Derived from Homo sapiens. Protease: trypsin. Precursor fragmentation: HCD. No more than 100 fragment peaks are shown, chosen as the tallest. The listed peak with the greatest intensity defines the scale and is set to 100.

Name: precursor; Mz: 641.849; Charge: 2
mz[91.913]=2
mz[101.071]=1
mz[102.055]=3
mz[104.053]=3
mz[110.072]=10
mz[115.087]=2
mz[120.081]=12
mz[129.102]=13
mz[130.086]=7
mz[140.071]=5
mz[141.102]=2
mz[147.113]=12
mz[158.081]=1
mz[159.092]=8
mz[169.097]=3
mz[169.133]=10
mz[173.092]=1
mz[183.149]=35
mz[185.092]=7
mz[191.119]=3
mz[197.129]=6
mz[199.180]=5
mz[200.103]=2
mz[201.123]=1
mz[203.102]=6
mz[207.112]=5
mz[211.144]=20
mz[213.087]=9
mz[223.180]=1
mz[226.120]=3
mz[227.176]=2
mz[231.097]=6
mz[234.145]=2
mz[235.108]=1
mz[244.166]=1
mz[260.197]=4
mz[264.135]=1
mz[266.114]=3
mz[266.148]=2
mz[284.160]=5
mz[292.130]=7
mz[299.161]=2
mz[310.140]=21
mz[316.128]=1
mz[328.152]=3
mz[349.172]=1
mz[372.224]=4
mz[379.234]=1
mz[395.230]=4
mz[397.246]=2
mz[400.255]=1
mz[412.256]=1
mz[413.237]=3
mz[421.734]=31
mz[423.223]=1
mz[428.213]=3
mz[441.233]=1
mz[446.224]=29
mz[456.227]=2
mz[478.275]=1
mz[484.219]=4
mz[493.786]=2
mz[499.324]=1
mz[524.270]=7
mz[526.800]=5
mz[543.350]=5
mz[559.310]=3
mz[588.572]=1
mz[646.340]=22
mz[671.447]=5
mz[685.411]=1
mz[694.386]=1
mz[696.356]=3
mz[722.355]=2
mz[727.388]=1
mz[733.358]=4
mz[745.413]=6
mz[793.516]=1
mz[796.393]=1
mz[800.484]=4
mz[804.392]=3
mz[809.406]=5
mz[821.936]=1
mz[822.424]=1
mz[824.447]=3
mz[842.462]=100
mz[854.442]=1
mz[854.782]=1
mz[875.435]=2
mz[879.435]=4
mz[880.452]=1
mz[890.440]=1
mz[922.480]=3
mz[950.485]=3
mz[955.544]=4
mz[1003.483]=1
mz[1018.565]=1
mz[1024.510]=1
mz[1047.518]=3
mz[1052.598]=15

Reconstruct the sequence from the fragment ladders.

In neutral form, the 2+ precursor at m/z 641.849 has a mass of 1281.683 Da.

y ions read from the C-terminal end; the starting point is water plus a proton (19.018):
y1 147.113: +128.095 = K
y3 349.172: +202.059 = a gap that fits A + M, or D + S (order open)
y4 446.224: +97.052 = P
y5 559.310: +113.086 = L/I
y6 646.340: +87.030 = S
y7 745.413: +99.073 = V
y8 842.462: +97.049 = P
y9 955.544: +113.082 = L/I
y10 1052.598: +97.054 = P
Beyond the last y ion, up to the whole peptide (MH+): 230.09 = a gap that fits E + T, or M + V (order open)

With a proton (1.007) as the starting point, the b ladder from the N-terminus reads:
b2 231.097: +230.090 = a gap that fits E + T, or M + V (order open)
b3 328.152: +97.055 = P
b4 441.233: +113.081 = L/I

Reading, N- to C-terminus: <230.090>PLPVSLP<202.059>K (unresolved stretches are given as masses). Leu and Ile weigh the same, so both are written L.

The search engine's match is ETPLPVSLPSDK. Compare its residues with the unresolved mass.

230.090 Da is ET, whose residues add up to 230.090.
202.059 Da is SD, whose residues add up to 202.059.
Whole peptide: calculated 1281.682 Da, measured 1281.683.

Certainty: 99%
Ion assignments: 102.055 -> a1; 129.102 -> y1-H2O; 130.086 -> y1-NH3; 147.113 -> y1; 169.133 -> internal PV-CO; 183.149 -> internal PL-CO; 185.092 -> internal PS; 197.129 -> internal PV; 201.123 -> internal SL; 203.102 -> a2; 211.144 -> internal PL; 213.087 -> b2-H2O; 231.097 -> b2; 266.148 -> internal PVS-H2O; 284.160 -> internal PVS; 310.140 -> b3-H2O; 328.152 -> b3; 349.172 -> y3; 397.246 -> internal LPVS; 413.237 -> a4; 421.734 -> y8(2+); 423.223 -> b4-H2O; 428.213 -> y4-H2O; 441.233 -> b4; 446.224 -> y4; 478.275 -> y9(2+); 526.800 -> y10(2+); 559.310 -> y5; 646.340 -> y6; 745.413 -> y7; 824.447 -> y8-H2O; 842.462 -> y8; 955.544 -> y9; 1052.598 -> y10